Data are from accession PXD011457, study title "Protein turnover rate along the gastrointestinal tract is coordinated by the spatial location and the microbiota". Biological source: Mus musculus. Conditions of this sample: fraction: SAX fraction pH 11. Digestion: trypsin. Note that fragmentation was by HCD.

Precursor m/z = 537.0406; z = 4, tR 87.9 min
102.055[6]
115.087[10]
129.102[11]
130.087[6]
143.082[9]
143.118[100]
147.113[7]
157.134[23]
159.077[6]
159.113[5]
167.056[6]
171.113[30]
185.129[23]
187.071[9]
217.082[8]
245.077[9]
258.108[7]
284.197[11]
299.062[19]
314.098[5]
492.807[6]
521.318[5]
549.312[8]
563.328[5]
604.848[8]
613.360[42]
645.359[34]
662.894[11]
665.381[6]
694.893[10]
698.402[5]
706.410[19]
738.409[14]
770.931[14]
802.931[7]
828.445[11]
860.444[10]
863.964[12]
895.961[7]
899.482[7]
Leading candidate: GILAADESVGTM(ox)GNRLQRIK
How sure: secure, 99%
Precursor mass error: -1.8 ppm; Intensity explained: 86%; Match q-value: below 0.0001; Precursor neutral mass: 2144.133 Da; Stretches of unproven order: G1-I2, G10-M12, G13-I19
Ion assignments:
102.055[6] E immonium
115.087[10] internal-AA-CO
129.102[11] y1-H2O
130.087[6] y1-NH3
143.082[9] internal-AA
143.118[100] a2
147.113[7] y1
157.134[23] internal-LA-CO
159.077[6] internal-GT
159.113[5] unassigned
167.056[6] unassigned
171.113[30] b2
185.129[23] internal-LA
187.071[9] internal-AD
217.082[8] internal-ES
245.077[9] internal-DE
258.108[7] internal-AAD
284.197[11] b3
299.062[19] unassigned
314.098[5] unassigned
492.807[6] y8²⁺
521.318[5] unassigned
549.312[8] unassigned
563.328[5] unassigned
604.848[8] unassigned
613.360[42] y11-CH4SO²⁺
645.359[34] y11²⁺
662.894[11] y12-CH4SO²⁺
665.381[6] unassigned
694.893[10] y12²⁺
698.402[5] unassigned
706.410[19] y13-CH4SO²⁺
738.409[14] y13²⁺
770.931[14] y14-CH4SO²⁺
802.931[7] y14²⁺
828.445[11] y15-CH4SO²⁺
860.444[10] y15²⁺
863.964[12] y16-CH4SO²⁺
895.961[7] y16²⁺
899.482[7] unassigned